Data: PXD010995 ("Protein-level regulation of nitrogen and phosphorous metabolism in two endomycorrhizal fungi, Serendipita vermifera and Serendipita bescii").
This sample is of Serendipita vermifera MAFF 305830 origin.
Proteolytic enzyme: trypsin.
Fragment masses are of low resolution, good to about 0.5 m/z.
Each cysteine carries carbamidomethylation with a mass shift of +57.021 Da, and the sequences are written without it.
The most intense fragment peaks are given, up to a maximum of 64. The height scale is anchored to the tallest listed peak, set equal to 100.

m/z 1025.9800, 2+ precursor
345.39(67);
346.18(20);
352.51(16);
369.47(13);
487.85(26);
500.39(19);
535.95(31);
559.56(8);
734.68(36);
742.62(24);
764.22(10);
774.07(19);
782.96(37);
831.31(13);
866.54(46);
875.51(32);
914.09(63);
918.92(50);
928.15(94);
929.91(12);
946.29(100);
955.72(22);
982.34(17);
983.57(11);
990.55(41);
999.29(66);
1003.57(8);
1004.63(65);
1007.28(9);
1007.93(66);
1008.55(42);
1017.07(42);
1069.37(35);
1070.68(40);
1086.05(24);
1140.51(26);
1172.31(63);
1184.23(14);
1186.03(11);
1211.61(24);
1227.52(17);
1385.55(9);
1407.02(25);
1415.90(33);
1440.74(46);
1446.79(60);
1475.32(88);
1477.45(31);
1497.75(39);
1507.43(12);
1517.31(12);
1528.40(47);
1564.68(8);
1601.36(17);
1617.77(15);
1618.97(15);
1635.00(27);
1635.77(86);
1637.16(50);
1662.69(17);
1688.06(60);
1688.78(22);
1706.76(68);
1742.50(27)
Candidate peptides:
1. TSISFTDDDPDDALAAAPTK, probability 90%
PTMs: none; Monoisotopic mass: 2049.9379 Da; Precursor mass error: +3.7 ppm; Explained intensity: 20%; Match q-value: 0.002; Protein match: Uncharacterized protein (M408DRAFT_131385, A0A0C2WRA7); Residues: 105-124; Protein's organism: Serendipita vermifera; Precursor neutral mass: 2049.945 Da
Fragment assignments: b16 = 1635.77, b17 = 1706.76, y3 = 345.39, precursor-H2O++ = 1017.07, y11 = 1069.37, y17++ = 875.51, y8 = 742.62, b17-H2O = 1688.78, b9 = 982.34, y16 = 1662.69, b16-H2O M+1 = 1618.97, b16-H2O = 1617.77, b15 = 1564.68